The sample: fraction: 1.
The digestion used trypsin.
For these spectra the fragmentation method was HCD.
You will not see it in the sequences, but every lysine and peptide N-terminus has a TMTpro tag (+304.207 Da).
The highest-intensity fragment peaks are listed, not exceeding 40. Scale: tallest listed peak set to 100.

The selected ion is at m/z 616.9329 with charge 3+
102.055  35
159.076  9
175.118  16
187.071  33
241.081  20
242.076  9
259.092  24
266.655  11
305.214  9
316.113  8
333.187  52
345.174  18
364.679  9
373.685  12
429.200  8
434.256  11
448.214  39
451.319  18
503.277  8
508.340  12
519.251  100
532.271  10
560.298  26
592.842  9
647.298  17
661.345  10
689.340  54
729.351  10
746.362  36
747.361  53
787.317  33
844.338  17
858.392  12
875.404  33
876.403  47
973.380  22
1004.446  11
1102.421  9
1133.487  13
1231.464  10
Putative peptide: ES(ph)GEGEEEVADSAR - confident, 99%
Mods: phosphorylation on S2; Chemical formula: C64[13C]7H115N18[15N]2O35P; Mass error: +1.2 ppm; Intensity explained: 84%; Backbone bonds with an ion: 10 of 13; Order taken from the database: S2-E4, S12-A13
Explained peaks: 519.251 [y5] | 689.340 [b4-H3PO4] | 747.361 [y7] | 333.187 [y3] | 876.403 [y8] | 448.214 [y4] | 746.362 [b5-H3PO4] | 102.055 [E immonium] | 875.404 [b6-H3PO4] | 187.071 [GE internal] | 787.317 [b4] | 560.298 [b3-H3PO4] | 259.092 [EE internal] | 973.380 [b6] | 241.081 [EE-H2O internal] | 844.338 [b5] | 175.118 [y1] | 1133.487 [b8-H3PO4] | 858.392 [y8-H2O] | 1004.446 [b7-H3PO4] | 434.256 [b1] | 729.351 [y7-H2O] | 1231.464 [b8] | 305.214 [whole tag] | 159.076 [SA internal] | 1102.421 [b7] | 316.113 [EGE internal] | 503.277 [b2-H3PO4]